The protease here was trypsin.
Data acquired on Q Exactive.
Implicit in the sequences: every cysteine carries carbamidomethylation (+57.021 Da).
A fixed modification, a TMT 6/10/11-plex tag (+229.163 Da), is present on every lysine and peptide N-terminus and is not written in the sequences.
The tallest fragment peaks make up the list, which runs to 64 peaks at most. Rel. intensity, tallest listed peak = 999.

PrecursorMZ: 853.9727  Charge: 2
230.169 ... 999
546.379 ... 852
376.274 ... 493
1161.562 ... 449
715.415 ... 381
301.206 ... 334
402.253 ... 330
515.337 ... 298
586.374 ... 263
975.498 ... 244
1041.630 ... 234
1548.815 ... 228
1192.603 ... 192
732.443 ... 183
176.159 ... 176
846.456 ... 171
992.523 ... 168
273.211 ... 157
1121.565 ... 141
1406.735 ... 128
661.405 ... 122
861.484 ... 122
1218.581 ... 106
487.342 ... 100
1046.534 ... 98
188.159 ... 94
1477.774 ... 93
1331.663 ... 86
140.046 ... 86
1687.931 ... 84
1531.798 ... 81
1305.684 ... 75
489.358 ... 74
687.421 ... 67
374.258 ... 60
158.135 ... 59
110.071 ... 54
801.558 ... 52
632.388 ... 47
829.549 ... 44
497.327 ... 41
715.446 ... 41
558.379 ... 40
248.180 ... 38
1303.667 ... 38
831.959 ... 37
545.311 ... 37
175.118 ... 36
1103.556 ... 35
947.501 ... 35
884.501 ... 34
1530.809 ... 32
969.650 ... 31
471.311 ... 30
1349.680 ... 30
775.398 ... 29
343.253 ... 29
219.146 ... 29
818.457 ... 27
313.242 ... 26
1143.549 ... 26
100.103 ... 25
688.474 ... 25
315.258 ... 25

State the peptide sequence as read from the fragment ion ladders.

Given a precursor m/z of 853.9727 and a charge of 2+, the neutral mass equals 1705.931 Da.

Start at 19.018 (water plus a proton) and follow the y series from the C-terminus:
y1 376.274: +357.256 = K(+229.16)
y2 489.358: +113.084 = L/I
y3 546.379: +57.021 = G
y4 661.405: +115.026 = D
y5 732.443: +71.038 = A
y6 861.484: +129.041 = E
y7 992.523: +131.039 = M
y8 1121.565: +129.042 = E
y9 1192.603: +71.038 = A
y10 1305.684: +113.081 = L/I
y11 1406.735: +101.051 = T
End of the y ladder to MH+: 300.20 = A with the terminal +229.16

Here is the b series, read from the N-terminus and starting from a proton (1.007):
b1 301.206: +300.199 = A with the terminal +229.16
b2 402.253: +101.047 = T
b3 515.337: +113.084 = L/I
b4 586.374: +71.037 = A
b5 715.415: +129.041 = E
b6 846.456: +131.041 = M
b7 975.498: +129.042 = E
b8 1046.534: +71.036 = A
b9 1161.562: +115.028 = D
b10 1218.581: +57.019 = G
b11 1331.663: +113.082 = L/I
(MH+ - H2O) less the final b ion: 357.26 = K(+229.16)

Matched to ATLAEMEADGLK, 1705.933 Da calc. These steps cannot tell L from I.

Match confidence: confident, 99%
Annotation:
230.169 → tag ion
273.211 → a(1)
301.206 → b(1)
374.258 → a(2)
376.274 → y(1)
402.253 → b(2)
487.342 → a(3)
489.358 → y(2)
497.327 → b(3)-H2O
515.337 → b(3)
546.379 → y(3)
558.379 → a(4)
586.374 → b(4)
661.405 → y(4)
687.421 → a(5)
715.415 → b(5)
732.443 → y(5)
818.457 → a(6)
846.456 → b(6)
861.484 → y(6)
947.501 → a(7)
975.498 → b(7)
992.523 → y(7)
1046.534 → b(8)
1103.556 → y(8)-H2O
1121.565 → y(8)
1143.549 → b(9)-H2O
1161.562 → b(9)
1192.603 → y(9)
1218.581 → b(10)
1303.667 → a(11)
1305.684 → y(10)
1331.663 → b(11)
1406.735 → y(11)